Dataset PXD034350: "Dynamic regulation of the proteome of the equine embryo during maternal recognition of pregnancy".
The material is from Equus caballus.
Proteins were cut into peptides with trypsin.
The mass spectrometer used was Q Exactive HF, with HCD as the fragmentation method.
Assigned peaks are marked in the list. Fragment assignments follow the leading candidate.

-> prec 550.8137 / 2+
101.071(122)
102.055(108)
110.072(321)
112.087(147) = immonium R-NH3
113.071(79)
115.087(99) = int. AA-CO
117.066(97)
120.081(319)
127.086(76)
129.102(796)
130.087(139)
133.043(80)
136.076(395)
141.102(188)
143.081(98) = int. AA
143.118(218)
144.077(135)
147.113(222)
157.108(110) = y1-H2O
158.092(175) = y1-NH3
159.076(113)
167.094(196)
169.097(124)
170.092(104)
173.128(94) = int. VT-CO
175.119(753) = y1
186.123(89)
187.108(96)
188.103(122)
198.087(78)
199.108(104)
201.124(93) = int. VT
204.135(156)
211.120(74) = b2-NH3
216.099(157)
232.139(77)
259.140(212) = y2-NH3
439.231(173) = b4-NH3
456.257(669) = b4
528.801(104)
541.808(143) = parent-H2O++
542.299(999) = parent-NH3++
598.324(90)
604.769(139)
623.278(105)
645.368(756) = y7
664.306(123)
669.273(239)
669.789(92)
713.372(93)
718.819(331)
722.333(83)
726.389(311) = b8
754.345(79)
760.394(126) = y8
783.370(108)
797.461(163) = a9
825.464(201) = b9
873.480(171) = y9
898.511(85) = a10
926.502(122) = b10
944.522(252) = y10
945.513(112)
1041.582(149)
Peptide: RALDAAAGVTR
Chance of being right: 0.99
Runners-up: nothing close
PTMs: none
Molecular formula: C45H81N17O15
Share of listed intensity explained: 48%
Bond coverage: 7 of 10
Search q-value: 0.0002
Protein: Receptor expression-enhancing protein 6 (A0A3Q2HUQ2)
Organism: Equus caballus
Precursor neutral mass: 1099.613 Da
Residues the ladder does not order: A5-G8